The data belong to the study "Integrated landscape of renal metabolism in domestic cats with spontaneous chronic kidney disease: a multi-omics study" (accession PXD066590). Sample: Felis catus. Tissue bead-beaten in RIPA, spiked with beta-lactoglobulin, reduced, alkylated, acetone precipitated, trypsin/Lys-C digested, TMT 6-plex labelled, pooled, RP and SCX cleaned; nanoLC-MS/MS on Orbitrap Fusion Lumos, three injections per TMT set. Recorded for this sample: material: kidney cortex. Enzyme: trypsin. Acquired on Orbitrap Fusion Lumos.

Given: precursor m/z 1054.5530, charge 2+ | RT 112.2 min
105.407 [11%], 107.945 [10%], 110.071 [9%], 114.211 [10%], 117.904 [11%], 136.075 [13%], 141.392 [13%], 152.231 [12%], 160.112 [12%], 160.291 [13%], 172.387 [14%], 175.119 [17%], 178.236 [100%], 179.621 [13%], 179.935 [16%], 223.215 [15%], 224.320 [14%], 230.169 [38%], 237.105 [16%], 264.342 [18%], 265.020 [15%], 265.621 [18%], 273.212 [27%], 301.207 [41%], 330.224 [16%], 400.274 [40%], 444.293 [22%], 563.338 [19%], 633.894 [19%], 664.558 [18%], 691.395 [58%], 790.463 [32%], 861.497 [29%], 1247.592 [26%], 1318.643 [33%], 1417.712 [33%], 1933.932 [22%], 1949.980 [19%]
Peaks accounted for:
- y1+, 175.12
- y4+, 444.29
- y12+, 1247.59
- y13+, 1318.64
- y14+, 1417.71
- b1+, 301.21
- b2+, 400.27
- b3+, 563.34
- b4+, 691.40
- b5+, 790.46
- b6+, 861.50
- a1+, 273.21
- immonium Y, 136.08
- whole tag, 230.17
Suggested sequence: [TMT6plex]-AVYQVAC[Carbamidomethyl]GGELTGEGVIR (very likely)
Modified residues: a TMT 6/10/11-plex tag on the N-terminus and carbamidomethylation on C7
Mass error: -1.0 ppm
From protein: Cubilin (CUBN, A0ABI7YTC7)
Position in protein: 807-824
Residues whose order the peaks leave open: C7-E14, G15-I17